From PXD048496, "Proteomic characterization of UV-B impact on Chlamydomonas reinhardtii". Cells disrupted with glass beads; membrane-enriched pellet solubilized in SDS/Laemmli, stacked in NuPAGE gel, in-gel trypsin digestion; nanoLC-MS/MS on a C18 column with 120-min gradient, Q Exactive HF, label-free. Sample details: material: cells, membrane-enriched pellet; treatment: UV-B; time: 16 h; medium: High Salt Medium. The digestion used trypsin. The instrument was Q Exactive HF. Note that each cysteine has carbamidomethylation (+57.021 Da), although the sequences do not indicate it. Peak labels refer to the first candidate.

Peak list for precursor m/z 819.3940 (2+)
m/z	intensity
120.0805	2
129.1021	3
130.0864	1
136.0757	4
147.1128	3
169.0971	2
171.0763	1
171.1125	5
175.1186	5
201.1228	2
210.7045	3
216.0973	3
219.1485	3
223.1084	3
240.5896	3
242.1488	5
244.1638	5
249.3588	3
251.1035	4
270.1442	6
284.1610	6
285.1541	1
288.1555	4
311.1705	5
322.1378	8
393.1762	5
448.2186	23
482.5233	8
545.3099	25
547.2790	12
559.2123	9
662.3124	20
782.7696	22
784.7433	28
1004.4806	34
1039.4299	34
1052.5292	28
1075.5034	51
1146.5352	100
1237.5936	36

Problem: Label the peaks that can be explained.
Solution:
129.10: y1-H2O+
130.09: y1-NH3+
136.08: imm Y
147.11: y1+
171.11: b2+
216.10: internal GAS
223.11: internal SY-CO
242.15: b3+
251.10: internal SY
311.17: b4-H2O+
322.14: internal ASY
393.18: internal ASYA
448.22: y3+
662.31: y5+
1075.50: y10+
1146.54: y11+

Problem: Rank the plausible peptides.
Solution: LGASYAAGDAVDVWDK
Match confidence: near certain, 99%

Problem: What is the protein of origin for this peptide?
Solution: Uncharacterized protein (CHLRE_09g392867v5, A0A2K3DCH9), residues 2680 to 2695; it is shared, with other genes numbering 1.

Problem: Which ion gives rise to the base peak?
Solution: You are looking at y11+ at m/z 1146.5352, which corresponds to the last 11 residues (AAGDAVDVWDK), charge 1+.

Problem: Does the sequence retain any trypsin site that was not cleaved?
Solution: It has none.